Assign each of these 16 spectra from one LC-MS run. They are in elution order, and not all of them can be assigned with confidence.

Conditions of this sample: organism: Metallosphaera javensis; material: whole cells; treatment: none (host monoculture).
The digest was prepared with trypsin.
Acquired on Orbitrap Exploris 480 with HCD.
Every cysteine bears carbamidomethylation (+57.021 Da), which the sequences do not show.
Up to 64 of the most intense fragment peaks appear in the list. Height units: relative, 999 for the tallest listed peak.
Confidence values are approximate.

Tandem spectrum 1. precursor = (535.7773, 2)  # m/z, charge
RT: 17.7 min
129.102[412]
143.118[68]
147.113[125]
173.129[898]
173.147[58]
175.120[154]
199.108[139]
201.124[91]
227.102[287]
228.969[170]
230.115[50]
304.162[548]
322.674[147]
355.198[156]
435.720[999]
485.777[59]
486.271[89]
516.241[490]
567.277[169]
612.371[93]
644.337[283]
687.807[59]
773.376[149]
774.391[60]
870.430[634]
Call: SLPEKPDER - confident, 98%
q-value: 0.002
Interpreted peaks: [(173.129, "a2+"), (175.120, "y1+"), (199.108, "int(PE-CO)"), (201.124, "b2+"), (227.102, "int(PE)"), (304.162, "y2+"), (322.674, "y5++"), (355.198, "int(PEK)"), (435.720, "y7++"), (516.241, "y4+"), (567.277, "int(PEKPD)"), (644.337, "y5+"), (773.376, "y6+"), (870.430, "y7+")]

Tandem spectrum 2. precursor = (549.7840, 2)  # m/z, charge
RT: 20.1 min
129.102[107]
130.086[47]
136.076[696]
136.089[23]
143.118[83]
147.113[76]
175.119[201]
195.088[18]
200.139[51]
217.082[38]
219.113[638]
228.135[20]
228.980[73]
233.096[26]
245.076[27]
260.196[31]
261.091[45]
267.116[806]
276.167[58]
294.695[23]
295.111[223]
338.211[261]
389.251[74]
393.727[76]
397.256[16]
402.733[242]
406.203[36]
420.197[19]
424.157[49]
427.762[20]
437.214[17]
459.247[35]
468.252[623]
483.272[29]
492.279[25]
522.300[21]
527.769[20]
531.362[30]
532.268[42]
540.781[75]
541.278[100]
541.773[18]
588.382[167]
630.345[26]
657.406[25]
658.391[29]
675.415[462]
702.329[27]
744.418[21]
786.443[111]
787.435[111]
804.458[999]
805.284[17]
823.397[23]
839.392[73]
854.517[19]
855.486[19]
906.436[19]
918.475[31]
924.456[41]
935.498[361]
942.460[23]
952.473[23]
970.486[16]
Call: no confident match

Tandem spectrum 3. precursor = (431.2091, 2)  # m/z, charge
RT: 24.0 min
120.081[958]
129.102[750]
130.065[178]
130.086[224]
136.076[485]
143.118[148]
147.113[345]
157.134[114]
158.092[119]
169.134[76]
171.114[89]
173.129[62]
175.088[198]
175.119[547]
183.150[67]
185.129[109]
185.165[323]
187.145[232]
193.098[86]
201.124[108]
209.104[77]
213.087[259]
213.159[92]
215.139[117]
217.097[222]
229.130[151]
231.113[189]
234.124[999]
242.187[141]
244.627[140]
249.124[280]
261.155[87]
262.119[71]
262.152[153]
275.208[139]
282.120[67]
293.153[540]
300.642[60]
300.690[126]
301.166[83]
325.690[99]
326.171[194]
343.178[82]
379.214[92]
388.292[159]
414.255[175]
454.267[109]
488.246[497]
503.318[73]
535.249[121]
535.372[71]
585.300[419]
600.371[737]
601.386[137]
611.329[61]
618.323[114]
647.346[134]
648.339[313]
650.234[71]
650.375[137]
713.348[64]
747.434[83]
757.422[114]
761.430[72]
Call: EFPPESR - tentative, 55%
Interpreted peaks: [(120.081, "F immonium"), (158.092, "y1-NH3+"), (175.119, "y1+"), (244.627, "y4++"), (249.124, "a2+"), (262.152, "y2+"), (293.153, "y5++"), (488.246, "y4+"), (585.300, "y5+")]

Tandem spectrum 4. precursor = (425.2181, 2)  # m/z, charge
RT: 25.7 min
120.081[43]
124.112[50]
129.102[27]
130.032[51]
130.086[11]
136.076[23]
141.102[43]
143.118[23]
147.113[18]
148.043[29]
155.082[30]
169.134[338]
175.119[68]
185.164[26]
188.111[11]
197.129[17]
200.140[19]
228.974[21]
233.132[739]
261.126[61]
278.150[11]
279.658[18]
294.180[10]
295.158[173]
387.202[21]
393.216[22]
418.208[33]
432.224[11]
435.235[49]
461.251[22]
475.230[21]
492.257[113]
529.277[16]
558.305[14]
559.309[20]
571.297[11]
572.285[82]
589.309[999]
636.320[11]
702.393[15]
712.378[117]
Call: M[+15.9949]LPGPYR - tentative, 45%; or M[+15.9949]IPGPYR - tentative, 45%
I/L variants: identical fragment masses.
Interpreted peaks, taking the likeliest candidate: [(136.076, "Y immonium"), (155.082, "int(PG)"), (175.119, "y1+"), (197.129, "b2-CH4SO+"), (233.132, "a2+"), (261.126, "b2+"), (294.180, "b3-CH4SO+"), (295.158, "y5++"), (393.216, "precursor-CH4SO++"), (418.208, "y3-NH3+"), (435.235, "y3+"), (475.230, "y4-NH3+"), (492.257, "y4+"), (572.285, "y5-NH3+"), (589.309, "y5+"), (702.393, "y6+")]

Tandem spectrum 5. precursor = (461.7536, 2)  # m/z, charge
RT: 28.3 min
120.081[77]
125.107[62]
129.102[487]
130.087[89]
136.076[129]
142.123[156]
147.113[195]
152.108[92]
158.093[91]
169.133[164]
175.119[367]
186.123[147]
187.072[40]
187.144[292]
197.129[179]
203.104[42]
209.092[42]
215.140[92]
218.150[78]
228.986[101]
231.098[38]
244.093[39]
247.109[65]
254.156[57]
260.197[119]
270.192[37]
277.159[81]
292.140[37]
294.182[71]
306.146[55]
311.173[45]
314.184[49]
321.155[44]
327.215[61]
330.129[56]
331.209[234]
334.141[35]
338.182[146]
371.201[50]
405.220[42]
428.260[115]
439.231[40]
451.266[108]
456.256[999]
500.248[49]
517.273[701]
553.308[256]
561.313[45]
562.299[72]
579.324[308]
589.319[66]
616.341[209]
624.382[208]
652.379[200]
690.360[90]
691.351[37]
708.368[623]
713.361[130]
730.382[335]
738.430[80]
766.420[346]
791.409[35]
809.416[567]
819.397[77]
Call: LTEQLYR - confident, 99%
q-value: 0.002
Interpreted peaks: [(136.076, "Y immonium"), (158.093, "y1-NH3+"), (175.119, "y1+"), (187.144, "a2+"), (197.129, "b2-H2O+"), (215.140, "b2+"), (321.155, "y2-NH3+"), (338.182, "y2+"), (451.266, "y3+"), (561.313, "y4-H2O+"), (562.299, "y4-NH3+"), (579.324, "y4+"), (690.360, "y5-H2O+"), (708.368, "y5+"), (730.382, "b6-H2O+"), (791.409, "y6-H2O+"), (809.416, "y6+")]
Probably co-isolated: RLGEPVNVGEGVR/3 at m/z 461.26, with b2+ 270.192, b3+ 327.215, y3+ 331.209, b4+ 456.256, y5+ 517.273, b5+ 553.308, y6+ 616.341, b6+ 652.379, b7+ 766.420

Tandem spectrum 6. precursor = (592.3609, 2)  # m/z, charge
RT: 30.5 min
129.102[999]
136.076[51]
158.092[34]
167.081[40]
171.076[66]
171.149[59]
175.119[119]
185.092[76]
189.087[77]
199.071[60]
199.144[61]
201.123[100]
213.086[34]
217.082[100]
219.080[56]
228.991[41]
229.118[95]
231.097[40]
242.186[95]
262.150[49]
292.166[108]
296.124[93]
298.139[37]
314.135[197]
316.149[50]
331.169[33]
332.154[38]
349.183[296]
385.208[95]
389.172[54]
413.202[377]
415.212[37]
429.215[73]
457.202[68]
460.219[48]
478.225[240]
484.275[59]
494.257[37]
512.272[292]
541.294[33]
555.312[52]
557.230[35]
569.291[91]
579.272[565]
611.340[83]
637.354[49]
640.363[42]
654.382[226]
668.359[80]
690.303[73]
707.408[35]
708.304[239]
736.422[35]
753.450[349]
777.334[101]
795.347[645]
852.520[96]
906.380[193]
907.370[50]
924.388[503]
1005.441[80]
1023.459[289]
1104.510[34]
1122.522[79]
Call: unknown
Some peaks fit a peptide that may have been co-isolated: LKPSEVVVESETESSR/3 at m/z 592.64, with y1+ 175.119, b2+ 242.186, y2+ 262.150, y3+ 349.183, y4+ 478.225, b5+ 555.312, y5+ 579.272, b6+ 654.382, b7+ 753.450, y7+ 795.347, b8+ 852.520, y8+ 924.388, y9+ 1023.459, y10+ 1122.522

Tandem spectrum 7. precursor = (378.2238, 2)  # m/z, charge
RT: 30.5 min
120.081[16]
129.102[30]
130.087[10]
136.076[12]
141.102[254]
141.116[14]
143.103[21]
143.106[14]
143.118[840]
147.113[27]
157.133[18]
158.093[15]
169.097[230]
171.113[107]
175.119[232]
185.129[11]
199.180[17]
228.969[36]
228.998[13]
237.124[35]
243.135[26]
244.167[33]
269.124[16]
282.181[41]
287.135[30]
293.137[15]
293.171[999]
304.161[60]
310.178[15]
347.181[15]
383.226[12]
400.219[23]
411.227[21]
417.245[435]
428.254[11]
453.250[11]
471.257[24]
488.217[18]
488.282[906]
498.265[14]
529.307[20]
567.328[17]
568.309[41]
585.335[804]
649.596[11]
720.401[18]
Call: GLPALER - fairly confident, 95%
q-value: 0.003
Interpreted peaks: [(141.102, "int(PA-CO)"), (143.118, "a2+"), (157.133, "int(AL-CO)"), (158.093, "y1-NH3+"), (169.097, "int(PA)"), (171.113, "b2+"), (175.119, "y1+"), (185.129, "int(AL)"), (243.135, "int(LE)"), (282.181, "int(LPA)"), (287.135, "y2-NH3+"), (293.171, "y5++"), (304.161, "y2+"), (400.219, "y3-NH3+"), (411.227, "int(PALE)"), (417.245, "y3+"), (471.257, "y4-NH3+"), (488.282, "y4+"), (567.328, "y5-H2O+"), (568.309, "y5-NH3+"), (585.335, "y5+")]

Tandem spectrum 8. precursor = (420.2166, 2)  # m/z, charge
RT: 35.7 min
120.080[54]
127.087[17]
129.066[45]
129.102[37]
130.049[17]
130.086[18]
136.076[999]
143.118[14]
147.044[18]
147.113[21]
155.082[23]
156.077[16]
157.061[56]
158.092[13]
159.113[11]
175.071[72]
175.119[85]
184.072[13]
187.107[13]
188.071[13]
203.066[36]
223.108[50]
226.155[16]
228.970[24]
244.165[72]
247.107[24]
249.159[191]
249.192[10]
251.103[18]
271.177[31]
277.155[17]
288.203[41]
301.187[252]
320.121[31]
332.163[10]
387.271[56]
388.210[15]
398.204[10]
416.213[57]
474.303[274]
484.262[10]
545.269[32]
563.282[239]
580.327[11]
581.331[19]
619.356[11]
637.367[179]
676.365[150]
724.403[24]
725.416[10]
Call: YLFDGPK - fairly confident, 95%
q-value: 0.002
Interpreted peaks: [(120.080, "F immonium"), (127.087, "int(GP-CO)"), (129.102, "y1-H2O+"), (130.086, "y1-NH3+"), (136.076, "Y immonium"), (147.113, "y1+"), (155.082, "int(GP)"), (226.155, "y2-H2O+"), (244.165, "y2+"), (249.159, "a2+"), (277.155, "b2+"), (301.187, "y3+"), (320.121, "int(FDG)"), (398.204, "y4-H2O+"), (416.213, "y4+"), (545.269, "y5-H2O+"), (563.282, "y5+"), (676.365, "y6+")]

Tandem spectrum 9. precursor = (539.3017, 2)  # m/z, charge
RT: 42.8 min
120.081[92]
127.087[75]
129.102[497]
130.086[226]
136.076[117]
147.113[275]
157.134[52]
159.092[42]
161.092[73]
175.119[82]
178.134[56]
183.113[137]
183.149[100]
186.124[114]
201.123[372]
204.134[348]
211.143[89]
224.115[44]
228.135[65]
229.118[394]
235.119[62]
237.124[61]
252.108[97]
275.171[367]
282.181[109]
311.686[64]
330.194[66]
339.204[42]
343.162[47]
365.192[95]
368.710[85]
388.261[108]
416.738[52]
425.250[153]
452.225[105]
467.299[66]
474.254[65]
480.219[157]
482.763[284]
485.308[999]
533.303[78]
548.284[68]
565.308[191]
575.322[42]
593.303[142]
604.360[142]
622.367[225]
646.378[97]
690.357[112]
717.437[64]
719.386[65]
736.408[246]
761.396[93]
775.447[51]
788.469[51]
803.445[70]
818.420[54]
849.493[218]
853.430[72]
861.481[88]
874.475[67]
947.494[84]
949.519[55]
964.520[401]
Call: TSTAALAMLAK - leaning, 70%
Interpreted peaks: [(129.102, "y1-H2O+"), (130.086, "y1-NH3+"), (147.113, "y1+"), (161.092, "a2+"), (201.123, "y2-NH3+"), (343.162, "b4-H2O+"), (533.303, "y5+"), (717.437, "y7+"), (788.469, "y8+")]

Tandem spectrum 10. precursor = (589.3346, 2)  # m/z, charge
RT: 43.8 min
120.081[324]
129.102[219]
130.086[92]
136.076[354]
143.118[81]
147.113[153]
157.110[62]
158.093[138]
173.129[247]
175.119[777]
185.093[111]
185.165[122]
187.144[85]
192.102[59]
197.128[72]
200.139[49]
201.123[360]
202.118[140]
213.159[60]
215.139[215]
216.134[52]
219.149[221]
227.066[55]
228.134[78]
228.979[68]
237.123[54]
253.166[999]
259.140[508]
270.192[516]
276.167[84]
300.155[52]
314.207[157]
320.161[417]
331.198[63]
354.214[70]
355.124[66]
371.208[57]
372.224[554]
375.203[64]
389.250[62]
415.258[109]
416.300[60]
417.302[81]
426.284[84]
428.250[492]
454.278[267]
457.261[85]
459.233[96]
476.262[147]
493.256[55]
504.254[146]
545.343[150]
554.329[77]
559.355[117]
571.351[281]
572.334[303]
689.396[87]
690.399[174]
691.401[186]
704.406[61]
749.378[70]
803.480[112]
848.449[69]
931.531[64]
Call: FVQIYVPPSK - leaning, 75%
Interpreted peaks: [(120.081, "F immonium"), (129.102, "y1-H2O+"), (130.086, "y1-NH3+"), (136.076, "Y immonium"), (147.113, "y1+"), (216.134, "y2-H2O+"), (219.149, "a2+"), (331.198, "y3+"), (375.203, "b3+"), (428.250, "y4+"), (457.261, "y8-H2O++"), (931.531, "y8+")]

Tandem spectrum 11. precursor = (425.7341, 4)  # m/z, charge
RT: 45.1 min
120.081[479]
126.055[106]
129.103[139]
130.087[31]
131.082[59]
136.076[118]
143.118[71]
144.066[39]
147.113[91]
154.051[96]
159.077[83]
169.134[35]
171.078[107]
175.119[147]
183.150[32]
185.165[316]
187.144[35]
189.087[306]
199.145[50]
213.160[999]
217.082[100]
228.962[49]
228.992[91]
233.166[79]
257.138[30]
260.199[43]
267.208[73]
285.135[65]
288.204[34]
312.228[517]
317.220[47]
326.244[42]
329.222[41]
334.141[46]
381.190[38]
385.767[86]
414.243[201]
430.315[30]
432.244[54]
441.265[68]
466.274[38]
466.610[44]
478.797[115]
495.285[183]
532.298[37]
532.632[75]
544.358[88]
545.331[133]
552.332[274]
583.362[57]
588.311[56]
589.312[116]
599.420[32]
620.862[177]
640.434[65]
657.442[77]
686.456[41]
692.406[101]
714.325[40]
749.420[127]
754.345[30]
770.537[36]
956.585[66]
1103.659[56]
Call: SESGVHFGQILEKLR - fairly confident, 90%
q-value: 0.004
Interpreted peaks: [(120.081, "F immonium"), (175.119, "y1+"), (189.087, "a2+"), (217.082, "b2+"), (288.204, "y2+"), (381.190, "int(SGVH)"), (414.243, "y10+++"), (466.274, "y12+++"), (466.610, "y12+++ isotope"), (478.797, "y8++"), (495.285, "y13+++"), (552.332, "y9++"), (620.862, "y10++"), (956.585, "y8+"), (1103.659, "y9+")]

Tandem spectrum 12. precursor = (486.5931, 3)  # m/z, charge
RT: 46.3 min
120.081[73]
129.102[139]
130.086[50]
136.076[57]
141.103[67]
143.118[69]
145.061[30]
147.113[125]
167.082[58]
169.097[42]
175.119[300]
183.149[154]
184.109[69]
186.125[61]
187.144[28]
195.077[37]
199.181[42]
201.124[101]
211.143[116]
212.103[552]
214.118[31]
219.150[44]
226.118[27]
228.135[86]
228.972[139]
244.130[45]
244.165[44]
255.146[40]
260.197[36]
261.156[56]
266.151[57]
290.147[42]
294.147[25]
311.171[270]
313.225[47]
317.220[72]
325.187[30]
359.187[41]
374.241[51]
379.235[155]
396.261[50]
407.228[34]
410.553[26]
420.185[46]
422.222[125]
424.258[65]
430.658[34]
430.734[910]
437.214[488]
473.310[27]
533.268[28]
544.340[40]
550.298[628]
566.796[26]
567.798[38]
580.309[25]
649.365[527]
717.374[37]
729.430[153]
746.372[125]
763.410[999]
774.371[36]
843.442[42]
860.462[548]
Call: no peptide assigned
Some peaks fit a peptide that may have been co-isolated: IPNVIFDR/2 at m/z 487.28, with y1+ 175.119, b2+ 211.143, y2+ 290.147, b3+ 325.187, b4+ 424.258, y3+ 437.214, y4+ 550.298, y5+ 649.365, y6+ 763.410, y7+ 860.462

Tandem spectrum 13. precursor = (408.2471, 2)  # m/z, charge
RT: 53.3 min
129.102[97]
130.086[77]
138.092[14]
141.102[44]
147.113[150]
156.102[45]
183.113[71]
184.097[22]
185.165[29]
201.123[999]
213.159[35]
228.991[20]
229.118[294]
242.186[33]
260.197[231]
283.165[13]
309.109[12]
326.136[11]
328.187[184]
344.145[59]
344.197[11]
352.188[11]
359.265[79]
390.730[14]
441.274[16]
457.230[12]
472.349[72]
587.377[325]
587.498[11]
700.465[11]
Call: DLDLVLK - confident, 98%
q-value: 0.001
Interpreted peaks: [(129.102, "y1-H2O+"), (130.086, "y1-NH3+"), (147.113, "y1+"), (185.165, "int(LV-CO)"), (201.123, "a2+"), (213.159, "int(LV)"), (229.118, "b2+"), (242.186, "y2-H2O+"), (260.197, "y2+"), (326.136, "b3-H2O+"), (328.187, "int(DLV)"), (344.145, "b3+"), (359.265, "y3+"), (441.274, "int(LDLV)"), (457.230, "b4+"), (472.349, "y4+"), (587.377, "y5+"), (700.465, "y6+")]

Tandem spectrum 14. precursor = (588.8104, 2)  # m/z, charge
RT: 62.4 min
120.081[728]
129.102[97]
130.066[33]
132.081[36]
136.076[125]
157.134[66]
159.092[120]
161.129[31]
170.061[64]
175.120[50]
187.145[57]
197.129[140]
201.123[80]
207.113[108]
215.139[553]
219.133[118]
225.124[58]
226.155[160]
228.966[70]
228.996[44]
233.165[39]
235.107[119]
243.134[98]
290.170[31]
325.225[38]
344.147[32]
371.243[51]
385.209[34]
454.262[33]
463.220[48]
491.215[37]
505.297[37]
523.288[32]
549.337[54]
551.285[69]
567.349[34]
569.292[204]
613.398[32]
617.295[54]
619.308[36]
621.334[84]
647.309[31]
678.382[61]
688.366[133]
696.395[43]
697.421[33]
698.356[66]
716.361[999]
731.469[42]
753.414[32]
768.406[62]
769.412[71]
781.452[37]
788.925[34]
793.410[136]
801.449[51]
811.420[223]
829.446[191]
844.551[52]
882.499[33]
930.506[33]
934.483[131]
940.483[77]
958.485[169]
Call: ELPKVEDFLS - leaning, 80%
Interpreted peaks: [(120.081, "F immonium"), (201.123, "y2-H2O+"), (215.139, "a2+"), (219.133, "y2+"), (225.124, "b2-H2O+"), (243.134, "b2+"), (325.225, "int(PKV)"), (344.147, "int(VED)"), (454.262, "int(PKVE)"), (463.220, "y4-H2O+"), (491.215, "int(VEDF)"), (549.337, "b5-H2O+"), (567.349, "b5+"), (569.292, "int(PKVED)"), (678.382, "b6-H2O+"), (696.395, "b6+"), (716.361, "int(PKVEDF)"), (793.410, "b7-H2O+"), (811.420, "b7+"), (934.483, "y8+"), (940.483, "b8-H2O+"), (958.485, "b8+")]

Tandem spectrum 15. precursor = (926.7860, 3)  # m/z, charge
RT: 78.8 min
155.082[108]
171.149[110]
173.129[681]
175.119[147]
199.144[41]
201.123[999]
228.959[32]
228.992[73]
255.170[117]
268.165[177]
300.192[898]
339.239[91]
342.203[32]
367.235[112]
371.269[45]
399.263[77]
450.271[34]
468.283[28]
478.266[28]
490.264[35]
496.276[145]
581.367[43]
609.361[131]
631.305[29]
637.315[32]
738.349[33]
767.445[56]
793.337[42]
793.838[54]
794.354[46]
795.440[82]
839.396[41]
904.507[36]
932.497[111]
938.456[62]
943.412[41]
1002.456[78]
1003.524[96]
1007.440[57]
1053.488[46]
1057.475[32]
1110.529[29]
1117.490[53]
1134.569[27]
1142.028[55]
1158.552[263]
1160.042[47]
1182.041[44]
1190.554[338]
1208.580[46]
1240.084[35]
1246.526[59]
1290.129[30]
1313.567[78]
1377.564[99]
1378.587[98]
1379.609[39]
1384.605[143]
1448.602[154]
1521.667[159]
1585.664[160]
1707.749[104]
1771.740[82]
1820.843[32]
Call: unassigned

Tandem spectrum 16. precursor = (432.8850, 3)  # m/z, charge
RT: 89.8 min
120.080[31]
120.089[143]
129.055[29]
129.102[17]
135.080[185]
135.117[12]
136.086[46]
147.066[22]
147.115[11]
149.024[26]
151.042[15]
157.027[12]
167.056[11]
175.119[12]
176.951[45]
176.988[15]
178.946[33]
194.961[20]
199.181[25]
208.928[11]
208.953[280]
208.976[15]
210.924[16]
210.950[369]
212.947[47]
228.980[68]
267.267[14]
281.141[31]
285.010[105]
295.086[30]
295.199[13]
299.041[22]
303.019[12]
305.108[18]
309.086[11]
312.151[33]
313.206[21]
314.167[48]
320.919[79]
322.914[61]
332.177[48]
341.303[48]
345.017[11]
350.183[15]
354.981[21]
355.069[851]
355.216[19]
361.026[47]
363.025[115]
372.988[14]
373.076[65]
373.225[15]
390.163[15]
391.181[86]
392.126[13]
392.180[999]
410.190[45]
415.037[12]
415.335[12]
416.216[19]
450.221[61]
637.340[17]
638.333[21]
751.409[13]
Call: unassigned